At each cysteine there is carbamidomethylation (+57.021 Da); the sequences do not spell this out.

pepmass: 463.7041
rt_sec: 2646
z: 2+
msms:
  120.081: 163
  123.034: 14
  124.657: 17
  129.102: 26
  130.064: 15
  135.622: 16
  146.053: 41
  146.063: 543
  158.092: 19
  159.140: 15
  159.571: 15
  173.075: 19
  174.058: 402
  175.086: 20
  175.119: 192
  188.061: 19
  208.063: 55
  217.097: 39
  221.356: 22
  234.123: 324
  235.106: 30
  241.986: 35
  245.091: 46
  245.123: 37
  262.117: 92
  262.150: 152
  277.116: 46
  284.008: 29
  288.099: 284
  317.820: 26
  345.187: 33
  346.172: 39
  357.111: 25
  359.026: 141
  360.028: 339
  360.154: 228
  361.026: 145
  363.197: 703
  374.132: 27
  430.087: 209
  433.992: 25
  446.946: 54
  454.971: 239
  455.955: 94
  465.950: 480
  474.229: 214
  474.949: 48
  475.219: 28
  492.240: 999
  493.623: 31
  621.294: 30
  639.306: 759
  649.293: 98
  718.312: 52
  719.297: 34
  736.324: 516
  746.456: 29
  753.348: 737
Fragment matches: [(492.240, "y4"), (639.306, "y5"), (753.348, "y6"), (363.197, "y3"), (146.063, "a1"), (736.324, "y6-NH3"), (174.058, "b1"), (234.123, "int. NF-CO"), (288.099, "b2"), (474.229, "y4-H2O"), (175.119, "y1"), (120.081, "Imm-F"), (262.150, "y2"), (262.117, "int. NF"), (277.116, "int. FE"), (346.172, "y3-NH3"), (245.123, "y2-NH3"), (345.187, "y3-H2O"), (621.294, "y5-H2O"), (158.092, "y1-NH3")]
Assignment: [Acetyl]-MNFETSR
Match confidence: 99%
Molecular formula: C38H59N11O14S
Matched intensity: 69%
Species: Homo sapiens
Observed mass: 925.394 Da
Order taken from the database: none

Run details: Sampled organism(s): Homo sapiens. Proteins were proteolysed with trypsin. Fragmentation by HCD.